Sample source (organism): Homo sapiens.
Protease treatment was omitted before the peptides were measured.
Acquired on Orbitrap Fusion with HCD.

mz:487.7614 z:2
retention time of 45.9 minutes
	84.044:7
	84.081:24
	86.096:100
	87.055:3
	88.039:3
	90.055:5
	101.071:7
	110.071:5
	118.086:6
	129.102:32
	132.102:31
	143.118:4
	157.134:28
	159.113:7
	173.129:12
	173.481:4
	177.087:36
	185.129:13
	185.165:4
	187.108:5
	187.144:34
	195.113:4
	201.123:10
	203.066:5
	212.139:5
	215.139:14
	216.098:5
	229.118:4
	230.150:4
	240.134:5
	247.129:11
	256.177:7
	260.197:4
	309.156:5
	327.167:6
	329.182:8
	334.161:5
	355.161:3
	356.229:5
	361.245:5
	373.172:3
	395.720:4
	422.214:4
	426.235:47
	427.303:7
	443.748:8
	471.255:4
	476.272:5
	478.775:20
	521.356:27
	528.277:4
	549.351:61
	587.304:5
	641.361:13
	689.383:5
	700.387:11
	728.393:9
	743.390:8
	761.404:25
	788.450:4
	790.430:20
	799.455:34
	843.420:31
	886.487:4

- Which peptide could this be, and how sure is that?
  - KVQDGLSDI - 99%

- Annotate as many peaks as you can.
  84.044 is immonium Q-NH3 | 84.081 is immonium K-NH3 | 86.096 is immonium L/I | 88.039 is immonium D | 101.071 is immonium Q | 132.102 is y1 | 229.118 is y2-H2O | 247.129 is y2 | 334.161 is y3 | 356.229 is b3 | 373.172 is DGLS internal | 422.214 is b8++ | 471.255 is b4 | 528.277 is b5 | 641.361 is b6 | 728.393 is b7 | 843.420 is b8

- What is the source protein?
  Transcriptional regulator ATRX (ATRX, P46100), residues 956 to 964.

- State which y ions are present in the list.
  y1, y2 and y3.

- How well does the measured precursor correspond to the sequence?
  +0.2 ppm, based on a calculated m/z of 487.7613.

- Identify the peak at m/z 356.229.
  m/z 356.229 is b3: the first 3 residues (KVQ), charge 1+.